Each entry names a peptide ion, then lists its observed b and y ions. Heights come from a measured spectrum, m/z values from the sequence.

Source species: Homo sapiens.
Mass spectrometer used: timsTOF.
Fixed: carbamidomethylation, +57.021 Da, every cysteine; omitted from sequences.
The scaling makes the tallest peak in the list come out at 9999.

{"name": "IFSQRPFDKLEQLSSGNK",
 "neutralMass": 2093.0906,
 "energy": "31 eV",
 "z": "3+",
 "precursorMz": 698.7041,
 "mz_array": [318.177, 405.209, 488.259, 492.241, 552.306, 560.301, 605.325, 616.843, 632.352, 681.364, 731.880, 733.384, 745.394, 801.936, 862.427, 873.960, 876.473, 917.476, 917.478, 974.500, 975.511, 991.010, 991.500, 1103.605],
 "intensity_array": [6816, 3715, 8940, 4160, 5400, 6547, 9379, 9379, 4868, 9115, 5663, 6904, 9999, 4868, 885, 4423, 3715, 5751, 6723, 6459, 5488, 5576, 8139, 5219],
 "assignment": ["y3", "y4", "y9^2", "y5", "y10^2", "b9^2", "y6", "b10^2", "b5", "b11^2", "y13^2", "y7", "b12^2", "b13^2", "y8", "y15^2", "b7", "y16^2", "b16^2", "b17^2", "y9", "y17^2", "b8", "y10"]}

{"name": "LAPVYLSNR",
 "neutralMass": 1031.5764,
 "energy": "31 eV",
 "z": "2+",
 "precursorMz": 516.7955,
 "mz_array": [282.181, 376.194, 489.278, 652.341, 751.410, 848.462, 919.500],
 "intensity_array": [2069, 1097, 3542, 9999, 2257, 6835, 2602],
 "assignment": ["b3", "y3", "y4", "y5", "y6", "y7", "y8"]}

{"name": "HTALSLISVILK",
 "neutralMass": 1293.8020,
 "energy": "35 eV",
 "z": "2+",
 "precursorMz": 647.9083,
 "mz_array": [239.114, 260.197, 310.151, 373.281, 423.235, 510.267, 559.381, 623.351, 672.465, 736.435, 785.549, 823.467, 872.582, 922.536, 985.666, 1035.620, 1056.703, 1157.750],
 "intensity_array": [6274, 9115, 7743, 3628, 4902, 9706, 6860, 6274, 6274, 5585, 9999, 4118, 5390, 6274, 4216, 7060, 5585, 1078],
 "assignment": ["b2", "y2", "b3", "y3", "b4", "b5", "y5", "b6", "y6", "b7", "y7", "b8", "y8", "b9", "y9", "b10", "y10", "y11"]}